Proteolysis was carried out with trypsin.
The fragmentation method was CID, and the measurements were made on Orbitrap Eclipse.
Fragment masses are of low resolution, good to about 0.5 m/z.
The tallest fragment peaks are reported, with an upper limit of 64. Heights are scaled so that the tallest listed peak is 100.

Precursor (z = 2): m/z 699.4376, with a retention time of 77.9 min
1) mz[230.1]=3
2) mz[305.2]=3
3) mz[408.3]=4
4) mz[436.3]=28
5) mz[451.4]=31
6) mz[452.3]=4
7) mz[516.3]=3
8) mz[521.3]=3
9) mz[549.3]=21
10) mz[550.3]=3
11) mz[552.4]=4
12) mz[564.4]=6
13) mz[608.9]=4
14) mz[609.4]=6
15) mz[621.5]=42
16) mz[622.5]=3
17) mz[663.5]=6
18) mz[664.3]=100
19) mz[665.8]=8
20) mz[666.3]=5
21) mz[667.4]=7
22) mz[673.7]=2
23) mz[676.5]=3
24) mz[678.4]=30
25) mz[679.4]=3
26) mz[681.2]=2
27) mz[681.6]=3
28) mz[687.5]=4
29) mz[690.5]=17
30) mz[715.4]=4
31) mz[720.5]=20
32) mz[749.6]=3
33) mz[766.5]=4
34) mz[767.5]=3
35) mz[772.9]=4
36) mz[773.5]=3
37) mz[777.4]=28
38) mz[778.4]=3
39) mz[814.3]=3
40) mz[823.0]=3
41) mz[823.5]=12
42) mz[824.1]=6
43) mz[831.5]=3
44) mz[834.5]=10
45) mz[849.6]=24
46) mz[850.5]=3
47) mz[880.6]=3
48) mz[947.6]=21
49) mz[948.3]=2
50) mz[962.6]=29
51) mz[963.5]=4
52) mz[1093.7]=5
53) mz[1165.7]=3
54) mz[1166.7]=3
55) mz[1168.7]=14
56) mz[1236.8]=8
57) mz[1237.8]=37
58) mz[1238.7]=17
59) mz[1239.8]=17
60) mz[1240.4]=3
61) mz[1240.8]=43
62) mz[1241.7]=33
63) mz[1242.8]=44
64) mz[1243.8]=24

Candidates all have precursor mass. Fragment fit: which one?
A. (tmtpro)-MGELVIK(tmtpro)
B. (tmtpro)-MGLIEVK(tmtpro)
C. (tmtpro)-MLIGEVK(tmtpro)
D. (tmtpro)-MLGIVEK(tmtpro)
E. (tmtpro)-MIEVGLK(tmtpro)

Option E.

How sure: 0.99
Peak labels:
- 451.4: y1
- 564.4: y2
- 621.5: y3
- 720.5: y4
- 849.6: y5
- 962.6: y6
- 436.3: b1
- 549.3: b2
- 678.4: b3
- 777.4: b4
- 834.5: b5
- 947.6: b6
- 831.5: y5-H2O
- 408.3: a1
- 521.3: a2
- 690.5: precursor-H2O²⁺
- 452.3: y1 M+1
- 550.3: b2 M+1
- 622.5: y3 M+1
- 679.4: b3 M+1
- 778.4: b4 M+1
- 850.5: y5 M+1
- 963.5: y6 M+1